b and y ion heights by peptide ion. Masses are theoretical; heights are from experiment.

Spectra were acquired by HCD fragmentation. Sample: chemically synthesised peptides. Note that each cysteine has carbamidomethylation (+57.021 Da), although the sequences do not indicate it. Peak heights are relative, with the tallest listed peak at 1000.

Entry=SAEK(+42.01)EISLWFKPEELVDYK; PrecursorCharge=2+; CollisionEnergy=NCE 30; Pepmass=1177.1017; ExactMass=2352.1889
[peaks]
(310.176, 1000) "y2"
(992.494, 970) "y8"
(587.267, 630) "b5"
(1453.736, 460) "y11"
(458.225, 430) "b4"
(425.203, 420) "y3"
(1120.589, 360) "y9"
(1267.657, 350) "y10"
(700.351, 330) "b6"
(1653.852, 290) "y13"
(147.113, 190) "y1"
(524.271, 190) "y4"
(787.383, 160) "b7"
(1086.547, 150) "b9"
(900.467, 130) "b8"
(1566.820, 130) "y12"
(1233.615, 120) "b10"
(637.356, 100) "y5"
(948.493, 90) "y15(2+)"
(1033.546, 90) "y16(2+)"
(766.398, 80) "y6"
(1766.936, 80) "y14"
(159.076, 40) "b2"
(827.430, 40) "y13(2+)"
(1098.067, 40) "y17(2+)"
(288.119, 30) "b3"
(883.972, 30) "y14(2+)"
$$$$

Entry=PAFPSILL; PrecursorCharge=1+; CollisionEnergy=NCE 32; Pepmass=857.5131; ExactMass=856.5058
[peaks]
(316.166, 1000) "b3"
(542.355, 870) "y5"
(169.097, 760) "b2"
(613.334, 410) "b6"
(500.250, 380) "b5"
(726.419, 270) "b7"
(413.218, 260) "b4"
(689.423, 260) "y6"
(245.186, 130) "y2"
(358.270, 40) "y3"
$$$$

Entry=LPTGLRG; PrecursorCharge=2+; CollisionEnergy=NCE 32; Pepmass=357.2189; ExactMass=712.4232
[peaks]
(503.294, 1000) "y5"
(600.346, 420) "y6"
(300.677, 370) "y6(2+)"
(402.246, 360) "y4"
(211.144, 30) "b2"
(345.224, 30) "y3"
(369.213, 10) "b4"
$$$$

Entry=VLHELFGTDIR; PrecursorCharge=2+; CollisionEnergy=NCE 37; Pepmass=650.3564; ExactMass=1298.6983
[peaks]
(288.203, 1000) "y2"
(950.494, 390) "y8"
(821.452, 360) "y7"
(350.219, 240) "b3"
(708.367, 210) "y6"
(175.119, 180) "y1"
(544.280, 120) "y9(2+)"
(479.261, 110) "b4"
(561.299, 110) "y5"
(1087.553, 100) "y9"
(592.345, 30) "b5"
(403.230, 20) "y3"
$$$$

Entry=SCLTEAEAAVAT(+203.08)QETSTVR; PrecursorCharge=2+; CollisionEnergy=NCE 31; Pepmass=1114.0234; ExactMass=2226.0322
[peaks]
(1195.580, 1000) "y9"
(1294.649, 770) "y10"
(933.398, 730) "b9"
(248.070, 690) "b2"
(1365.686, 530) "y11"
(361.154, 490) "b3"
(862.361, 480) "b8"
(692.357, 470) "y6"
(820.416, 460) "y7"
(462.202, 450) "b4"
(1436.723, 370) "y12"
(1124.543, 230) "y8"
(175.119, 220) "y1"
(462.267, 200) "y4"
(563.315, 190) "y5"
(791.324, 170) "b7"
(662.281, 150) "b6"
(1032.467, 150) "b10"
(591.244, 140) "b5"
$$$$

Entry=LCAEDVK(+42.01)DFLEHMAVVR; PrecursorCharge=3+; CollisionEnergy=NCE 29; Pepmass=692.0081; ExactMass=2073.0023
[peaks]
(900.951, 1000) "y15(2+)"
(274.122, 520) "b2"
(865.433, 380) "y14(2+)"
(800.911, 320) "y13(2+)"
(693.864, 310) "y11(2+)"
(1216.614, 230) "y10"
(712.392, 220) "y6"
(743.398, 200) "y12(2+)"
(980.966, 200) "y16(2+)"
(954.519, 170) "y8"
(841.435, 160) "y7"
(345.159, 140) "b3"
(444.293, 130) "y4"
(1101.587, 120) "y9"
(1386.720, 70) "y11"
(175.119, 60) "y1"
(274.187, 50) "y2"
(356.700, 50) "y6(2+)"
(373.256, 40) "y3"
(551.297, 40) "y9(2+)"
$$$$

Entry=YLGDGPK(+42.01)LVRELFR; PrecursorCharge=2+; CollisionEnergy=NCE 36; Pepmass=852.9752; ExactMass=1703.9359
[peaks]
(628.877, 1000) "y10(2+)"
(175.119, 110) "y1"
(435.271, 50) "y3"
(277.155, 30) "b2"
(564.314, 30) "y4"
(600.367, 30) "y9(2+)"
(322.187, 20) "y2"
(686.391, 20) "y11(2+)"
(714.902, 20) "y12(2+)"
(771.444, 20) "y13(2+)"
(334.176, 10) "b3"
(1270.679, 10) "b11"
(1530.832, 10) "b13"
$$$$

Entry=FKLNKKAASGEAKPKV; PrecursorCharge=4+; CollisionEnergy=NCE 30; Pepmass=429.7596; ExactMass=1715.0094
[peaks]
(480.956, 1000) "y14(3+)"
(343.234, 939) "y3"
(523.654, 788) "y15(3+)"
(271.687, 485) "y5(2+)"
(118.086, 394) "y1"
(276.171, 394) "b2"
(587.833, 394) "b11(2+)"
(533.651, 333) "b15(3+)"
(408.235, 303) "y8(2+)"
(479.272, 273) "y10(2+)"
(671.409, 242) "y6"
(542.366, 212) "y5"
(664.388, 212) "y13(2+)"
(815.462, 212) "y8"
(443.261, 182) "y13(3+)"
(443.753, 182) "y9(2+)"
(728.430, 182) "y7"
(380.247, 151) "b6(2+)"
(607.367, 151) "y12(2+)"
(246.181, 121) "y2"
(389.255, 121) "b3"
(392.224, 121) "b11(3+)"
(415.766, 121) "b7(2+)"
(471.329, 121) "y4"
(490.952, 121) "b14(3+)"
(523.311, 121) "b10(2+)"
(623.351, 121) "b12(2+)"
(631.393, 121) "b5"
(451.285, 91) "b8(2+)"
(362.549, 61) "y11(3+)"
(364.719, 61) "y7(2+)"
(405.247, 61) "y12(3+)"
(494.801, 61) "b9(2+)"
(886.499, 61) "y9"
(349.210, 30) "b10(3+)"
(503.298, 30) "b4"
$$$$

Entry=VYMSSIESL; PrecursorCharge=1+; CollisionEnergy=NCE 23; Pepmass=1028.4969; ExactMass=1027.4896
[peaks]
(810.370, 1000) "b7"
(897.402, 846) "b8"
(681.328, 584) "b6"
(766.365, 584) "y7"
(461.261, 508) "y4"
(635.325, 492) "y6"
(481.212, 431) "b4"
(568.244, 415) "b5"
$$$$

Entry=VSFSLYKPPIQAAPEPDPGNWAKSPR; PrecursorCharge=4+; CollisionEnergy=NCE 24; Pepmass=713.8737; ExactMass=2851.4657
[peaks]
(725.857, 1000) "y13(2+)"
(506.770, 450) "y9(2+)"
(773.734, 400) "y21(3+)"
(612.810, 370) "y11(2+)"
(840.440, 270) "y23(3+)"
(484.241, 190) "y13(3+)"
(676.681, 180) "y19(3+)"
(811.429, 170) "y22(3+)"
(719.380, 160) "y20(3+)"
(889.462, 150) "y24(3+)"
(1014.518, 120) "y19(2+)"
(187.108, 100) "b2"
(796.894, 100) "y15(2+)"
(666.372, 90) "b12(2+)"
(761.376, 90) "y14(2+)"
(1012.532, 90) "y9"
(534.292, 80) "b5"
(918.473, 70) "y25(3+)"
(421.208, 60) "b4"
(697.356, 50) "b6"
(507.920, 40) "y14(3+)"
(630.853, 40) "b11(2+)"
(701.890, 40) "b13(2+)"
(860.924, 40) "y16(2+)"
(1402.773, 40) "b13"
(965.992, 30) "y18(2+)"
(1132.640, 30) "b10"
(1224.612, 30) "y11"
(272.172, 20) "y2"
(334.176, 20) "b3"
(359.204, 20) "y3"
(574.285, 20) "y16(3+)"
(825.451, 20) "b7"
(1450.707, 20) "y13"
(863.464, 10) "b16(2+)"
(917.466, 10) "y17(2+)"
$$$$